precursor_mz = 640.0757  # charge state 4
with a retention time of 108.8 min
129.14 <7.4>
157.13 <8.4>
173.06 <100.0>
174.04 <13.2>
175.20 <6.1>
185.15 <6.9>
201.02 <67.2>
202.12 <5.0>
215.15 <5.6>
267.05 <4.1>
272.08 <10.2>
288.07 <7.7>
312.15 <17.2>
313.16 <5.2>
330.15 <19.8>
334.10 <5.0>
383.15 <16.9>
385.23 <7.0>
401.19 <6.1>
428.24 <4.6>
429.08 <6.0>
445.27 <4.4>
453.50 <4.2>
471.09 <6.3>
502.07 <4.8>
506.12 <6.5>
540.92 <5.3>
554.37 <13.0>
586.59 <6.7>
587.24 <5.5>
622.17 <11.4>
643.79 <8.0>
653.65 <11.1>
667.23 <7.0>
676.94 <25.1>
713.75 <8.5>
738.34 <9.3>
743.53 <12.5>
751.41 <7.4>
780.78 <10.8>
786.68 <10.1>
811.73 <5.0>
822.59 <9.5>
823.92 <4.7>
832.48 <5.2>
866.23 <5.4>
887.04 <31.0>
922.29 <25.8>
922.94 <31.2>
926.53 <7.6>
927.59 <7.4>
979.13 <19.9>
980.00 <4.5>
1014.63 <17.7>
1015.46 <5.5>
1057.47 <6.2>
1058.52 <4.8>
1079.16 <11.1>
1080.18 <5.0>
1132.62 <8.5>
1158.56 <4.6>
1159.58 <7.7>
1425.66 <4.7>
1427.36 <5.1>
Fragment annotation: [(288.07, "y2+ +LR"), (554.37, "y4+ +HE"), (667.23, "y5+ +L"), (738.34, "y6+ +A"), (926.53, "y8+ +ST"), (1057.47, "y9+ +M"), (1158.56, "y10+ +T"), (643.79, "y11++ +K"), (822.59, "y14++ +DIE"), (887.04, "y15++ +E"), (922.94, "y16++ +A"), (979.13, "y17++ +L"), (1014.63, "y18++ +A"), (676.94, "y18+++"), (1079.16, "y19++ +E"), (743.53, "y20+++ +A"), (786.68, "y21+++ +E"), (201.02, "b2+ +SL"), (330.15, "b3+ +E"), (401.19, "b4+ +A"), (157.13, "y1-H2O+"), (312.15, "b3-H2O+"), (383.15, "b4-H2O+"), (173.06, "a2+"), (1058.52, "y9+ 13C")]
Candidates:
1) SLEAEALAEDIEKTMSTALHELR, confident
Modified residues: none; Formula: C108H181N29O40S; Theoretical neutral mass: 2556.2741 Da; Share of listed intensity explained: 63%; Bonds covered: 16 of 22; Organism: Mus musculus

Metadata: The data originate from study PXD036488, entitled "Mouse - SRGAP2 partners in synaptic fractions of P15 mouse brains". Sample organism: Mus musculus. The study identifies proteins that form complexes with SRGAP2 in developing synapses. Experimental condition: strain: Swiss; material: brain synaptic membrane fraction; time: postnatal day 15; extract: co-immunoprecipitation, on-bead tryptic digest. Enzyme: trypsin. The instrument in this experiment was Orbitrap Fusion; ions were fragmented by HCD. Fragment tolerance: 0.5 m/z.